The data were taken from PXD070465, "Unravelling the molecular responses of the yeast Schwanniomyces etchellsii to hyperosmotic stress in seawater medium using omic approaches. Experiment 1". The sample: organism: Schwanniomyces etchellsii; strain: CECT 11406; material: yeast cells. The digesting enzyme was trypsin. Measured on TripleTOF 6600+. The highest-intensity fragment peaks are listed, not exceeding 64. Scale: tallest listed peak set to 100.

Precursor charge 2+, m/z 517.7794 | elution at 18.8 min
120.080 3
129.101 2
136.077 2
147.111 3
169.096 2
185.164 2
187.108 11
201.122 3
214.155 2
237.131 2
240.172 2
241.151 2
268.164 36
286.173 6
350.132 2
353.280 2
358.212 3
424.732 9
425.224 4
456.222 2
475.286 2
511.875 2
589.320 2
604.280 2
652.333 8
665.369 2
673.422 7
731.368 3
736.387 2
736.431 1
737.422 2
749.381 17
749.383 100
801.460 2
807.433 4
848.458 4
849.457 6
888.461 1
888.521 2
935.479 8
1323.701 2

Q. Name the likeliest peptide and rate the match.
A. VSVPGSDVFK (prob. 0.99)

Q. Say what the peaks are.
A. 749.383 = y7; 268.164 = b3-H2O; 187.108 = b2; 424.732 = y8 2+; 652.333 = y6; 935.479 = y9; 286.173 = b3; 848.458 = y8; 120.080 = Imm-F; 147.111 = y1; 731.368 = y7-H2O; 129.101 = y1-H2O; 169.096 = b2-H2O; 888.461 = b9

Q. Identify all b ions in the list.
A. b2, b3 and b9.

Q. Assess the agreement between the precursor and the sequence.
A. The calculated m/z is 517.7795, so the error is -0.2 ppm.